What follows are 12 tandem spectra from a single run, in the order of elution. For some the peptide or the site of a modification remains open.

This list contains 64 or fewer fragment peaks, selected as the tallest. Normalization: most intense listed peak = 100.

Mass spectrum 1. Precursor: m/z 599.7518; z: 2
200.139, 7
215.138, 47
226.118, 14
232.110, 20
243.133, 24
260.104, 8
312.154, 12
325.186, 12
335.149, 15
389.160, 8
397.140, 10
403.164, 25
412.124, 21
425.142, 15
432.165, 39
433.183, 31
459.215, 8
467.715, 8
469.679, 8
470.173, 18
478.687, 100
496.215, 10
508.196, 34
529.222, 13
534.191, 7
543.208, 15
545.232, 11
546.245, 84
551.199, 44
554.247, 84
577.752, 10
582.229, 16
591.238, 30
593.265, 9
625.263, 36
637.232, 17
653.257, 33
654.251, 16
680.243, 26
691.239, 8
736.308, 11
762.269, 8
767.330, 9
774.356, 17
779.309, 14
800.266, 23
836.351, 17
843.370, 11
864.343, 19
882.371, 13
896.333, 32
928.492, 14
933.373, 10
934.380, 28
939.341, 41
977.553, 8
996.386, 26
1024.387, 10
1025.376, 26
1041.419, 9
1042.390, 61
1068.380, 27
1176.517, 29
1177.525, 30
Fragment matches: {"y2": 335.149, "y4": 546.245, "y6": 774.356, "y7": 934.380, "y8²⁺": 543.208, "b3": 425.142, "b5": 653.257, "b8": 1024.387, "y3-NH3": 432.165, "y4-NH3": 529.222, "y8-NH3": 1068.380, "a5": 625.263, "a8": 996.386, "parent-NH3²⁺": 591.238}
Peptide call: LEC(+57.02)VEPNC(+57.02)R and a sodium ion in place of a proton (+21.982 Da), position not fixed by the fragments, very likely, 90%

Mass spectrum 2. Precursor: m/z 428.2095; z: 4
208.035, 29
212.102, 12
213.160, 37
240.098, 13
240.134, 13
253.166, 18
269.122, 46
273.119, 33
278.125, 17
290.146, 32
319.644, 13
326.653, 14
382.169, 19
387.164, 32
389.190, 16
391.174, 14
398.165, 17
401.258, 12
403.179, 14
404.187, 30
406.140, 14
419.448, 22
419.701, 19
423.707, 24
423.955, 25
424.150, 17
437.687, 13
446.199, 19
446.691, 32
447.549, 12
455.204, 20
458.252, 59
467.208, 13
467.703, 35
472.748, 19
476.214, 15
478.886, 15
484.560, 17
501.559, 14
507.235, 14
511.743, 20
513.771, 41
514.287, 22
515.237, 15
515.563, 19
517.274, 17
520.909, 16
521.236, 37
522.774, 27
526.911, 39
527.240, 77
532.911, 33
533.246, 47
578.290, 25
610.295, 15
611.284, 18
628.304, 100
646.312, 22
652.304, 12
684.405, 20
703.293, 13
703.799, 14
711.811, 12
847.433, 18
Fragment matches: {"y2": 290.146, "y3": 404.187, "y4": 517.274, "y5": 646.312, "y7²⁺": 458.252, "y8²⁺": 522.774, "y12³⁺": 532.911, "b4²⁺": 269.122, "b6²⁺": 398.165, "y2-NH3": 273.119, "y3-NH3": 387.164, "y5-H2O": 628.304, "y8-H2O²⁺": 513.771, "y9-H2O²⁺": 578.290, "b7-NH3²⁺": 446.199, "parent-H2O⁴⁺": 423.707, "parent-NH3⁴⁺": 423.955, "int. QE(+37.95)K-H2O": 406.140, "int. QE(+37.95)K": 424.150, "y12³⁺ iso1": 533.246}
Peptide call: LQEKEELRELNDR + a calcium ion in place of two protons (+37.947 Da) (site open), very likely, 90%

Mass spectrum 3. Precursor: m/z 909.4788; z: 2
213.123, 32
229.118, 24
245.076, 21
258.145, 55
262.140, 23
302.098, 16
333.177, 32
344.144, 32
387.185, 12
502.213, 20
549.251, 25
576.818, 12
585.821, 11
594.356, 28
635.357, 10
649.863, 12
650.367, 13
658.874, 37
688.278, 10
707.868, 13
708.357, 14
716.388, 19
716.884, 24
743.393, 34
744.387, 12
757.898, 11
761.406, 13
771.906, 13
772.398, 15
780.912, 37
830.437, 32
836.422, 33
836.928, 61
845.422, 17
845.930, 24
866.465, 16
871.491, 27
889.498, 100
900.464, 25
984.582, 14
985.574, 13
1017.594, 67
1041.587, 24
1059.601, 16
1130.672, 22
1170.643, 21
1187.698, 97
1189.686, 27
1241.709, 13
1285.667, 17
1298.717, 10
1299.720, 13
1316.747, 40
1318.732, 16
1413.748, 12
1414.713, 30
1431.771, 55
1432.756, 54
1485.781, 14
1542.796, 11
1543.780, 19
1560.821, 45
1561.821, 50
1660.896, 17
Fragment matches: {"y2": 262.140, "y3": 333.177, "y5": 549.251, "y8": 889.498, "y9": 1017.594, "y10": 1130.672, "y11": 1187.698, "y11²⁺": 594.356, "y12": 1316.747, "y12²⁺": 658.874, "y13": 1431.771, "y13²⁺": 716.388, "y14": 1560.821, "y14²⁺": 780.912, "y15²⁺": 830.437, "b3": 258.145, "b4": 387.185, "b5": 502.213, "b7": 688.278, "b12²⁺": 635.357, "b14": 1485.781, "b14²⁺": 743.393, "b16²⁺": 836.422, "y8-H2O": 871.491, "y12-NH3": 1299.720, "y12-H2O²⁺": 649.863, "y12-NH3²⁺": 650.367, "y13-H2O": 1413.748, "y13-NH3²⁺": 707.868, "y14-H2O": 1542.796, "y14-NH3": 1543.780, "y14-H2O²⁺": 771.906, "y14-NH3²⁺": 772.398, "parent-H2O²⁺": 900.464, "int. VE": 229.118, "int. ED": 245.076, "int. DEG": 302.098, "int. VED": 344.144, "y13²⁺ iso1": 716.884, "b16²⁺ iso1": 836.928, "y14 iso1": 1561.821}
Peptide call: SAVEDEGLKGK(+42.05)ISEADK, toss-up, 45%; alternatively SAVEDEGLKGK(+42.05)LSEADK, toss-up, 45%
I/L variants: identical fragment masses.

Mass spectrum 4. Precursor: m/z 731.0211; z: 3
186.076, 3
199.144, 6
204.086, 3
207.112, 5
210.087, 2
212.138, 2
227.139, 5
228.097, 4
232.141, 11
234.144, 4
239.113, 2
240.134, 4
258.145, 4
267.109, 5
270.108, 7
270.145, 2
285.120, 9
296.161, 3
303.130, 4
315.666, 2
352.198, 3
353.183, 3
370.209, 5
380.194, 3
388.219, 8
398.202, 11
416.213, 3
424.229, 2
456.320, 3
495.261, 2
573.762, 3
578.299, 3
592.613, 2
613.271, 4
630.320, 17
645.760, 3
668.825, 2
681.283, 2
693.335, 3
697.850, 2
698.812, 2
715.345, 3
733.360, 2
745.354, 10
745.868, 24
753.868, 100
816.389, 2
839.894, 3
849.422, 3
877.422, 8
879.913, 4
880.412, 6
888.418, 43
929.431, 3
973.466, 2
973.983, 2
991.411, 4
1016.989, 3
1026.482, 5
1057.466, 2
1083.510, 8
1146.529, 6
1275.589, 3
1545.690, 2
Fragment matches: {"y2": 232.141, "y6": 630.320, "y6²⁺": 315.666, "y8": 816.389, "y9": 929.431, "y10": 1026.482, "y11": 1083.510, "y13²⁺": 668.825, "y15²⁺": 753.868, "y17²⁺": 839.894, "y18²⁺": 888.418, "y20²⁺": 973.466, "y21²⁺": 1016.989, "b4": 303.130, "b5": 416.213, "y15-NH3²⁺": 745.354, "y18-NH3²⁺": 879.913, "b3-H2O": 228.097, "b4-H2O": 285.120, "b5-H2O": 398.202, "b6-H2O": 495.261, "a5": 388.219, "int. SGL-H2O": 240.134, "int. SGL": 258.145, "int. PGD": 270.108, "int. P(+15.99)GV": 270.145, "int. P(+15.99)GPR": 424.229, "y18-NH3²⁺ iso1": 880.412}
Peptide call: GTSGLPGDP(+15.99)GPRGPP(+15.99)GEP(+15.99)GVEGR, likely, 70%

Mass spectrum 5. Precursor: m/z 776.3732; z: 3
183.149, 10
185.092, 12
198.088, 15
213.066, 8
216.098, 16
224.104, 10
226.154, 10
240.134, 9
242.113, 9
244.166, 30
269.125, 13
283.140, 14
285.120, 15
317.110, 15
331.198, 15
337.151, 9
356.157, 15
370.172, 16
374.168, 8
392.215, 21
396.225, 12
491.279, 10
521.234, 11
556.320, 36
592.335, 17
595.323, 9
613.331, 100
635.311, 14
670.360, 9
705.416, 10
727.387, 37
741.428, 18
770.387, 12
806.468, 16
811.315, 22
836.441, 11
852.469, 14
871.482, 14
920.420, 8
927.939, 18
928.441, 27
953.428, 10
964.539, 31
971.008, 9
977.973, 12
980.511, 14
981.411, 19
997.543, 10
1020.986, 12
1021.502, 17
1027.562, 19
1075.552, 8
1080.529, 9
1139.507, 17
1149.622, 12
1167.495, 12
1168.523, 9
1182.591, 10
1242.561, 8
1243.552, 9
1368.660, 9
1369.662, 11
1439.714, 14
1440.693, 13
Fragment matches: {"y2": 244.166, "y3": 331.198, "y6": 613.331, "y7": 741.428, "y9": 997.543, "y16²⁺": 927.939, "y18²⁺": 1020.986, "b4": 374.168, "b8": 811.315, "b10": 981.411, "b11": 1167.495, "y2-H2O": 226.154, "y6-H2O": 595.323, "y8-NH3": 852.469, "y9-NH3": 980.511, "b3-H2O": 269.125, "b4-H2O": 356.157, "a10": 953.428, "a11": 1139.507, "int. PGQ": 283.140, "int. PGQS": 370.172, "y16²⁺ iso1": 928.441}
Peptide call: ASQSVSNDVAWYQQKPGQSPK plus a sodium ion in place of a proton (+21.982 Da), site not determined, very likely, 90%

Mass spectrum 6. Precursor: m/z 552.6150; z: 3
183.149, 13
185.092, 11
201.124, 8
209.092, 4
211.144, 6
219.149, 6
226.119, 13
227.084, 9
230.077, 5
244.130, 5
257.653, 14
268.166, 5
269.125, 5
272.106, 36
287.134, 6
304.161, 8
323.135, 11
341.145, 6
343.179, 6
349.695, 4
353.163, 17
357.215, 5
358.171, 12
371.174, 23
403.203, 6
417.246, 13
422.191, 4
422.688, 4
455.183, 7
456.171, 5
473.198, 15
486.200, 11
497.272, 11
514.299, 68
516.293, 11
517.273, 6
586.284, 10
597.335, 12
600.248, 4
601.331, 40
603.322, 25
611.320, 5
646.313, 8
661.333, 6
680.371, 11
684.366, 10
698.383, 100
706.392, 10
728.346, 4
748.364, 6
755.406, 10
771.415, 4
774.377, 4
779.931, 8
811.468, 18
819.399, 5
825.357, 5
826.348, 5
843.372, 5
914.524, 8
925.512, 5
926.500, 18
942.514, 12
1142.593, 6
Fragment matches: {"y4": 517.273, "y5": 646.313, "y6": 774.377, "b2": 268.166}
Peptide call: (+26.02)-LQEKEDLQELNDR, toss-up, 40%

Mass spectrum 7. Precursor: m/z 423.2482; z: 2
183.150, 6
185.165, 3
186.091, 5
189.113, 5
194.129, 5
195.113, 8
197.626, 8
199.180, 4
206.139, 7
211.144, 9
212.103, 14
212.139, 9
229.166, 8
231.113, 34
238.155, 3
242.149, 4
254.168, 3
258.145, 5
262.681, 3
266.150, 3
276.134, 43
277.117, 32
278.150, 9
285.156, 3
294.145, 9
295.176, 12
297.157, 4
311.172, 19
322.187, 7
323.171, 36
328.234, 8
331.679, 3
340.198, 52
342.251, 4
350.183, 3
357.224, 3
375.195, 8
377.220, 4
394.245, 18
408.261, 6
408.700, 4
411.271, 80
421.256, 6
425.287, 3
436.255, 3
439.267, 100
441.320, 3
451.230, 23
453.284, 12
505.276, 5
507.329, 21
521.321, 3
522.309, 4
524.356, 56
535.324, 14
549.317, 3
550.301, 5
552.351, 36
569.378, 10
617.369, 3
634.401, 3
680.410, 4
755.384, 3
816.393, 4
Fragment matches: {"y2": 294.145, "b2": 212.139, "b3": 340.198, "b4": 439.267, "b5": 552.351, "b6": 680.410, "y2-H2O": 276.134, "y2-NH3": 277.117, "b2-H2O": 194.129, "b2-NH3": 195.113, "b3-H2O": 322.187, "b3-NH3": 323.171, "b4-H2O": 421.256, "b5-NH3": 535.324, "a4": 411.271, "a5": 524.356, "int. GQV": 285.156}
Peptide call: (+26.02)-KGQVIQF, very likely, 85%
Backbone bonds with an ion: 5 of 6

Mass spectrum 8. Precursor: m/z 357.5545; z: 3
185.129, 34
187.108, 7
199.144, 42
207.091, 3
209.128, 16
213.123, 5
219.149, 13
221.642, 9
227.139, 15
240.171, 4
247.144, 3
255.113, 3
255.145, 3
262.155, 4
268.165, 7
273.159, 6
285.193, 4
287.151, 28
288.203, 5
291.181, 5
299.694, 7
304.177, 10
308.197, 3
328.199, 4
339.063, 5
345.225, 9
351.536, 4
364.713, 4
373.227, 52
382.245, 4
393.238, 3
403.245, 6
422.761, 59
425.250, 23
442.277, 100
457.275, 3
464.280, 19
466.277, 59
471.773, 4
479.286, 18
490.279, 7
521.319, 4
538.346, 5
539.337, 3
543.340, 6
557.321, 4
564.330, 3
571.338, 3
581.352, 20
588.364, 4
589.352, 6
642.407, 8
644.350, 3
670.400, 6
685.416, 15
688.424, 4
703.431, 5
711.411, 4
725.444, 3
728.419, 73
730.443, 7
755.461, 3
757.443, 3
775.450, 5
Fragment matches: {"y2": 288.203, "y3": 345.225, "y4": 442.277, "y4²⁺": 221.642, "y5²⁺": 299.694, "y6²⁺": 373.227, "y7²⁺": 422.761, "y8²⁺": 466.277, "b2": 227.139, "y3-NH3": 328.199, "y4-NH3": 425.250, "y5-NH3": 581.352, "y5-NH3²⁺": 291.181, "y6-NH3": 728.419, "y6-NH3²⁺": 364.713, "y8-H2O²⁺": 457.275, "b2-H2O": 209.128, "b3-H2O": 308.197, "a2": 199.144, "int. SV": 187.108, "int. VF-CO": 219.149, "int. VF": 247.144, "int. PGL": 268.165, "int. FR": 304.177, "int. VFR": 403.245, "int. SVFR": 490.279}
Peptide call: (+26.02)-ISVFRPGLR, very likely, 90%
Backbone bonds with an ion: 7 of 8
Taxon: Homo sapiens

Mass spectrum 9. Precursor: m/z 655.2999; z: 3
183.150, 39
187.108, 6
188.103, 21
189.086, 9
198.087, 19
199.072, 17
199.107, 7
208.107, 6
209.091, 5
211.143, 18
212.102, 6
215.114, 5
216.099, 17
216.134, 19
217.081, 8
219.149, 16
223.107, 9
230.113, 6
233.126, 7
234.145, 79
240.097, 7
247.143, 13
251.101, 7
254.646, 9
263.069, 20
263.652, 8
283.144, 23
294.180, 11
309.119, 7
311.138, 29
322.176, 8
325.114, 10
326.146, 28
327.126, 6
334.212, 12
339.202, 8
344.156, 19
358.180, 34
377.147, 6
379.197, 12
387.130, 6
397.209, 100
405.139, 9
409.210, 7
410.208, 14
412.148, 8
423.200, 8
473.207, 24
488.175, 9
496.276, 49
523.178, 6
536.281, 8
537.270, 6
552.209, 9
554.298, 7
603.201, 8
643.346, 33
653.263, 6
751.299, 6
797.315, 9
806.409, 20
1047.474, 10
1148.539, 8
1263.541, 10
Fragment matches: {"y2": 234.145, "y3": 397.209, "y3²⁺": 199.107, "y4": 496.276, "y5": 643.346, "y5²⁺": 322.176, "y6": 806.409, "y9": 1047.474, "b2": 216.099, "b3": 344.156, "b5": 554.298, "y2-H2O": 216.134, "y3-H2O": 379.197, "b2-H2O": 198.087, "b2-NH3": 199.072, "b3-H2O": 326.146, "b3-NH3": 327.126, "b4-H2O": 423.200, "b5-H2O": 536.281, "b5-NH3": 537.270, "a2": 188.103, "int. PI-CO": 183.150, "int. DT-CO": 189.086, "int. PI": 211.143, "int. TQ-H2O": 212.102, "int. DT": 217.081, "int. FV-CO": 219.149, "int. SY-CO": 223.107, "int. TQ": 230.113, "int. FV": 247.143, "int. SY": 251.101, "int. M(+15.99)D": 263.069, "int. YF-CO": 283.144, "int. YF": 311.138, "int. QPI": 339.202, "int. PIM(+15.99)": 358.180, "int. D(-18.01)GSY": 405.139, "int. YFV": 410.208, "int. PIM(+15.99)D": 473.207}
Peptide call: NTQPIM(+15.99)DTD(-18.01)GSYFVYSK, toss-up, 55%; alternatively NTQPIM(+15.99)DTDGS(-18.01)YFVYSK, long shot, 15%; alternatively NTQPIM(+15.99)D(-18.01)TDGSYFVYSK, long shot, 10%; alternatively NTQPIM(+15.99)DT(-18.01)DGSYFVYSK, long shot, 10%
Too few site-determining ions to place the modification firmly.

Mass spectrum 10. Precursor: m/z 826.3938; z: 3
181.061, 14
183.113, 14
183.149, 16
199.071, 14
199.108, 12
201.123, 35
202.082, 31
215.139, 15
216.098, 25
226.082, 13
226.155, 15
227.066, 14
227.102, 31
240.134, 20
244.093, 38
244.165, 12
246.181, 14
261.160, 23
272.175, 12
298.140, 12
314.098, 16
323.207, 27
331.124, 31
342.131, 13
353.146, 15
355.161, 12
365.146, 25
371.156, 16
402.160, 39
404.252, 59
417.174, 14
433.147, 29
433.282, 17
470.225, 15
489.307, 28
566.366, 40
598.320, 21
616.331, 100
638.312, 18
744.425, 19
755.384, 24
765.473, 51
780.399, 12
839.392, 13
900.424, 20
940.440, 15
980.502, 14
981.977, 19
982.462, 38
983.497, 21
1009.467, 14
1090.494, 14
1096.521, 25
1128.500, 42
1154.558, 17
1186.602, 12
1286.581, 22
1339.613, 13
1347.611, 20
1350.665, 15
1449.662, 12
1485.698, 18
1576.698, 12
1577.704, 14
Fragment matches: nothing assigned
Peptide call: unknown

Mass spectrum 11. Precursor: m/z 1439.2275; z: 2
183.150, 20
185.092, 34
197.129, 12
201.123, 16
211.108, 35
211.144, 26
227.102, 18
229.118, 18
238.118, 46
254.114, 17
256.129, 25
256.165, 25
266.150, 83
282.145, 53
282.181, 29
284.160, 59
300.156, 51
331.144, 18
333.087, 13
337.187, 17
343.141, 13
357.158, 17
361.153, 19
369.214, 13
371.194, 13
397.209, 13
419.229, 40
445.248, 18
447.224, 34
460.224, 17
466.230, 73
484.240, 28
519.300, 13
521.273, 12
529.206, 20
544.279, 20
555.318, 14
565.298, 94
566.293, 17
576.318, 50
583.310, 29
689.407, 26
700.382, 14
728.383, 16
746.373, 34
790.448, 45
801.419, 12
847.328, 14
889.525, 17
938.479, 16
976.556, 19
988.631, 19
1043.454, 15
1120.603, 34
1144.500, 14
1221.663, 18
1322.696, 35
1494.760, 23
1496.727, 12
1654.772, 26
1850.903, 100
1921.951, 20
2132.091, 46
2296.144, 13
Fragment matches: {"y4": 519.300, "y5": 576.318, "y6": 689.407, "y7": 790.448, "y8": 889.525, "y9": 976.556, "y11": 1120.603, "y12": 1221.663, "y13": 1322.696, "y15": 1494.760, "y16": 1654.772, "y18": 1850.903, "y19": 1921.951, "y21": 2132.091, "b2": 229.118, "b3": 300.156, "b4": 397.209, "b5": 484.240, "b6": 583.310, "b7": 746.373, "b2-H2O": 211.108, "b3-H2O": 282.145, "b5-H2O": 466.230, "b6-H2O": 565.298, "a2": 201.123, "a4": 369.214, "a6": 555.318, "int. PL-CO": 183.150, "int. PS": 185.092, "int. PV": 197.129, "int. PL": 211.144, "int. APS-H2O": 238.118, "int. APS": 256.129, "int. PSV-H2O": 266.150, "int. PLA": 282.181, "int. PSV": 284.160, "int. LGC(+57.02)": 331.144, "int. C(+57.02)GD": 333.087, "int. PVC(+57.02)": 357.158, "int. YPLA": 445.248, "int. PSVY": 447.224, "int. PVC(+57.02)GD": 529.206, "int. PSVYP": 544.279}
Peptide call: (+26.02)-TTAPSVYPLAPVC(+57.02)GDTTGSSVTLGC(+57.02)LVK, very likely, 90%
Backbone bonds with an ion: 19 of 27

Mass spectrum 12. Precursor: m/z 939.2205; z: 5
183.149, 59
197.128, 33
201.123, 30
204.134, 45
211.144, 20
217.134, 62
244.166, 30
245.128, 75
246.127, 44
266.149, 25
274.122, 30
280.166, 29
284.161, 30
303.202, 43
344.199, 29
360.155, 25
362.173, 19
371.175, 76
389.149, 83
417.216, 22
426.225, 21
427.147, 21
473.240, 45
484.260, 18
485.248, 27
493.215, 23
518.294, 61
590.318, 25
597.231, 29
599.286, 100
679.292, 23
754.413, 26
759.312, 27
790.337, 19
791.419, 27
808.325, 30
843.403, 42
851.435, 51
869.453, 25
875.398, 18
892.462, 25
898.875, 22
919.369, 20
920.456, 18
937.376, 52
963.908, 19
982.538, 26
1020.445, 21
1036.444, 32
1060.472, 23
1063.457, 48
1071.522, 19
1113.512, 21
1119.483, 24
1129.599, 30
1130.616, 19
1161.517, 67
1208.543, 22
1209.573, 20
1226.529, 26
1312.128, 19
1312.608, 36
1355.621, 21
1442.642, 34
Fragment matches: {"y2": 204.134, "y3": 303.202, "y5": 518.294, "y7": 791.419, "y8": 920.456, "y10": 1208.543, "y11": 1355.621, "y12": 1442.642, "y15²⁺": 898.875, "y18²⁺": 1063.457, "y20²⁺": 1161.517, "b3": 362.173, "b4": 493.215, "b5": 679.292, "b6": 808.325, "b7": 937.376, "b8": 1036.444, "b2-H2O": 197.128, "b7-H2O": 919.369, "b9-H2O": 1119.483, "int. PVS-H2O": 266.149, "int. PVS": 284.161, "int. PFV": 344.199, "int. DPF": 360.155, "int. C(+57.02)PI": 371.175, "int. C(+57.02)LD": 389.149, "int. LDPF": 473.240, "int. PIC(+57.02)L": 484.260, "int. PIC(+57.02)LD": 599.286}
Peptide call: LTM(+15.99)MWEEVTC(+57.02)PIC(+57.02)LDPFVEPVSIEC(+57.02)GHSFC(+57.02)QEC(+57.02)ISQVGK isolated at M+3, likely, 70%; alternatively LTMM(+15.99)WEEVTC(+57.02)PIC(+57.02)LDPFVEPVSIEC(+57.02)GHSFC(+57.02)QEC(+57.02)ISQVGK isolated at M+3, long shot, 20%
Too few site-determining ions to place the modification firmly.
Taxon: Homo sapiens

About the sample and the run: Digestion enzyme: trypsin. MS2 spectra: HCD, acquired on Q Exactive.